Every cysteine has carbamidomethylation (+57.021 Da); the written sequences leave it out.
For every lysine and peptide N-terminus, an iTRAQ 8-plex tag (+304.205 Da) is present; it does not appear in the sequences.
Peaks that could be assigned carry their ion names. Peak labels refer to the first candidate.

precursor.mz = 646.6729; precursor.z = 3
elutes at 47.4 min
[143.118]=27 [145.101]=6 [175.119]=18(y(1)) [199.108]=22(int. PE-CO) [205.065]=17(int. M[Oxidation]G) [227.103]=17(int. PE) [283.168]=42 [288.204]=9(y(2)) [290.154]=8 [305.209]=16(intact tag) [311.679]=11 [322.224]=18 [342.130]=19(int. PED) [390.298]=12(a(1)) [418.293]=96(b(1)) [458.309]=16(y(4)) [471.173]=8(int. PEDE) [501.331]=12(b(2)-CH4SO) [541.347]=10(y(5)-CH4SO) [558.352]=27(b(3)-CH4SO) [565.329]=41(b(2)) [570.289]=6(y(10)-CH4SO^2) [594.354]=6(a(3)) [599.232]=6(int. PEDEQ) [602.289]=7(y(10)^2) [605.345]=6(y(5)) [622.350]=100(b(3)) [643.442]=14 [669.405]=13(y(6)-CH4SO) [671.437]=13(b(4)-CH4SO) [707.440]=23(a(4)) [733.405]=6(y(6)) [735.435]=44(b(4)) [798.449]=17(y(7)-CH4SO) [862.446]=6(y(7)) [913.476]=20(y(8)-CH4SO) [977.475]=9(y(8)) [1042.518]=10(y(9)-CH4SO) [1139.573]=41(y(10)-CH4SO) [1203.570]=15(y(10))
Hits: {"IM[Oxidation]GIPEDEQM[Oxidation]GLLR": 0.99}
Elemental formula: C75[13C]7H140N21[15N]O27S2
Theoretical neutral mass: 1936.9905 Da
Explained intensity: 84%
Bond coverage: 11 of 13
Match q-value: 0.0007
Observed mass: 1936.997 Da

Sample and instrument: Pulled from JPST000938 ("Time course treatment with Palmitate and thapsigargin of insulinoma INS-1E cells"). The sample is from Rattus rattus. Digested with trypsin. For these measurements the instrument was LTQ Orbitrap Velos and fragmentation was done by HCD.